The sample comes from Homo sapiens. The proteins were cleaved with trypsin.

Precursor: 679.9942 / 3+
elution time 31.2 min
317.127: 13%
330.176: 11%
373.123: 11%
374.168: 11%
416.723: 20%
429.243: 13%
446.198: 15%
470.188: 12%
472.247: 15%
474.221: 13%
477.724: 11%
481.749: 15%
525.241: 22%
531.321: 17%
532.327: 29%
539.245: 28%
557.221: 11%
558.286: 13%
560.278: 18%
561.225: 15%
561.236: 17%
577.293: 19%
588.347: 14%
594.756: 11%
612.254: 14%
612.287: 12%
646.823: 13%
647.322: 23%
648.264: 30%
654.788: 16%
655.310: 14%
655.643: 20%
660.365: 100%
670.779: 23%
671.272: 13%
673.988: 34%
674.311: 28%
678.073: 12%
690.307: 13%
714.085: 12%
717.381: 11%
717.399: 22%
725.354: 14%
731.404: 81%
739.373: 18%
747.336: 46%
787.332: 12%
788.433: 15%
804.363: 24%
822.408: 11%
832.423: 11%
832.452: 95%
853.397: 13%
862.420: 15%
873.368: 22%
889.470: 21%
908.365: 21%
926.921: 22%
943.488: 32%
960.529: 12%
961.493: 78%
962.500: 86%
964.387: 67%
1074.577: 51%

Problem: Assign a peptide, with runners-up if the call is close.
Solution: {"[Carbamidomethyl]-KMEDSVGC[Carbamidomethyl]LETAEEVKR": "probable, 85%"}

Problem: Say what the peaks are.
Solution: {"317.127": "internal VGC[Carbamidomethyl]", "374.168": "b6²⁺", "416.723": "y7²⁺", "446.198": "b3", "472.247": "y8-H2O²⁺", "531.321": "y4", "539.245": "b9²⁺", "561.236": "b4", "594.756": "b10-H2O²⁺", "648.264": "b5", "660.365": "y5", "673.988": "parent-H2O³⁺", "674.311": "parent-NH3³⁺", "731.404": "y6", "739.373": "y13²⁺", "747.336": "b6", "787.332": "b7-NH3", "804.363": "b7", "832.452": "y7", "926.921": "y16²⁺", "943.488": "y8-H2O", "961.493": "y8", "962.500": "y8 13C", "964.387": "b8", "1074.577": "y9"}